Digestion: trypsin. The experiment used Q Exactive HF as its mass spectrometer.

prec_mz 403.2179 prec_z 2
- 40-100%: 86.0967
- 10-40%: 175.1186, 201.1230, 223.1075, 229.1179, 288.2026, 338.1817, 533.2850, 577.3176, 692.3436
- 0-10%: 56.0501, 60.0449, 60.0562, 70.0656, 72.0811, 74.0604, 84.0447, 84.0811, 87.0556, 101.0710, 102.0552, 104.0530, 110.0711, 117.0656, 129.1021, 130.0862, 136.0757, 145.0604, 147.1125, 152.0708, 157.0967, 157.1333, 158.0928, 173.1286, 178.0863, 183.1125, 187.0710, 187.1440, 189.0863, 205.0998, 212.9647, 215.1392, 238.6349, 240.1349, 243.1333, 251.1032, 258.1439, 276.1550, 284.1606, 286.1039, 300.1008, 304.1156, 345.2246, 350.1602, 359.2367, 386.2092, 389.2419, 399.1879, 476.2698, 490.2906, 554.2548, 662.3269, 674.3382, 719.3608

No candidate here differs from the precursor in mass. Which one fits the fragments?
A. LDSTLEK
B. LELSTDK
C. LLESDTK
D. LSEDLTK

A. Count of matched b and y ions: 7 for A, 3 for B, 2 for C and 5 for D.

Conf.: 0.99
Interpreted peaks: 60.0449 [imm. S] | 74.0604 [imm. T] | 84.0447 [imm. E-H2O] | 84.0811 [imm. K-NH3] | 86.0967 [imm. L/I] | 102.0552 [imm. E] | 129.1021 [y1-H2O] | 130.0862 [y1-NH3] | 147.1125 [y1] | 187.1440 [int(TL-CO)] | 189.0863 [int(ST)] | 201.1230 [a2] | 215.1392 [int(TL)] | 229.1179 [b2] | 243.1333 [int(LE)] | 258.1439 [y2-H2O] | 276.1550 [y2] | 286.1039 [int(DST-H2O)] | 304.1156 [int(DST)] | 389.2419 [y3] | 399.1879 [b4-H2O] | 490.2906 [y4] | 577.3176 [y5] | 674.3382 [y6-H2O] | 692.3436 [y6]